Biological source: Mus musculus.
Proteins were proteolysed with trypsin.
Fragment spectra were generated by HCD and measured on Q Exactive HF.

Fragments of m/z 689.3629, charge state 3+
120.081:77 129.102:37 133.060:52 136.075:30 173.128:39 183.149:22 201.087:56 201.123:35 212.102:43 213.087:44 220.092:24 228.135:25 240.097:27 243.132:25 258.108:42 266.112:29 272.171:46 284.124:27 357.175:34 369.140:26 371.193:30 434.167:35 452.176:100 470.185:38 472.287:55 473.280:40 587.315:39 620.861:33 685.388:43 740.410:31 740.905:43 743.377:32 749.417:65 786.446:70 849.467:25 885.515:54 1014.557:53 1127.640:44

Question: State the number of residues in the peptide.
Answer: A total of 19 residues.

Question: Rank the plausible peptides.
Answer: [-17.0265]-QGAETVQELLEVAKDSIPR
P(correct): 0.99

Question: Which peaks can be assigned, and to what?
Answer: 272.171 = y2+ | 472.287 = y4+ | 587.315 = y5+ | 786.446 = y7+ | 885.515 = y8+ | 1014.557 = y9+ | 1127.640 = y10+ | 620.861 = y11++ | 685.388 = y12++ | 749.417 = y13++ | 849.467 = y15++ | 240.097 = b3+ | 369.140 = b4+ | 470.185 = b5+ | 228.135 = y4-NH3++ | 740.410 = y13-H2O++ | 740.905 = y13-NH3++ | 452.176 = b5-H2O+ | 212.102 = a3+ | 173.128 = internal-TV-CO | 201.087 = internal-AE | 201.123 = internal-TV | 243.132 = internal-EL | 258.108 = internal-QE | 357.175 = internal-VQE | 371.193 = internal-QEL